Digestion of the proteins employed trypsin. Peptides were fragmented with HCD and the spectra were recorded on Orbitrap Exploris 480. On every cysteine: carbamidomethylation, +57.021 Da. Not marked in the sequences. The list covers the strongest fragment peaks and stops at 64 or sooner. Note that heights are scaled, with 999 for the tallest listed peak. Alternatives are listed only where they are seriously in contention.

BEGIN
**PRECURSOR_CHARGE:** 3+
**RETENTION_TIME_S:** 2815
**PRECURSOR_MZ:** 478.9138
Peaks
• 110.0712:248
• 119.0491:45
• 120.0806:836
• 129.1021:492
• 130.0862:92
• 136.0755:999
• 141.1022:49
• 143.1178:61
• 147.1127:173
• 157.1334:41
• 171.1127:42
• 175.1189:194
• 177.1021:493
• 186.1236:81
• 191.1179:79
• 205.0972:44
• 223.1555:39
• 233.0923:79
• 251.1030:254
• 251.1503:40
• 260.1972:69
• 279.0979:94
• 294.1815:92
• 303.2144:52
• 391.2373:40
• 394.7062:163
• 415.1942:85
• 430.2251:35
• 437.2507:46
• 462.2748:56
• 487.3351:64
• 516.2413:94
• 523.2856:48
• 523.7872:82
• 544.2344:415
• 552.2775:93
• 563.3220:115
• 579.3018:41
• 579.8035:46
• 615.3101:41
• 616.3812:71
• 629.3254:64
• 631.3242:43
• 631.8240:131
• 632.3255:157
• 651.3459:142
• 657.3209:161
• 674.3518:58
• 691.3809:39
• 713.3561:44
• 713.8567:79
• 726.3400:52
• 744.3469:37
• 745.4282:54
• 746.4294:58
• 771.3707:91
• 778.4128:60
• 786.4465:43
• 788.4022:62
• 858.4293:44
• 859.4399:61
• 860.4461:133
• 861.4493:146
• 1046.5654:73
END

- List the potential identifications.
  1. REEELSQTAMLK [99%]

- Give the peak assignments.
  129.10 y1-H2O+ | 544.23 b4+ | 147.11 y1+ | 657.32 b5+ | 563.32 y5+ | 516.24 a4+ | 130.09 y1-NH3+ | 415.19 b3+ | 260.20 y2+ | 629.33 a5+ | 778.41 y7+ | 674.35 y6-NH3+ | 462.27 y4+ | 726.34 b6-H2O+ | 437.25 y8-H2O++ | 391.24 y3+ | 691.38 y6+ | 744.35 b6+

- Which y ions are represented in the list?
  y1, y2, y3, y4, y5, y6 and y7.

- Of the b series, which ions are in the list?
  b3, b4, b5 and b6.

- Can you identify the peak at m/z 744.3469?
  It is b6+ at m/z 744.3469: the first 6 residues (REEELS), charge 1+.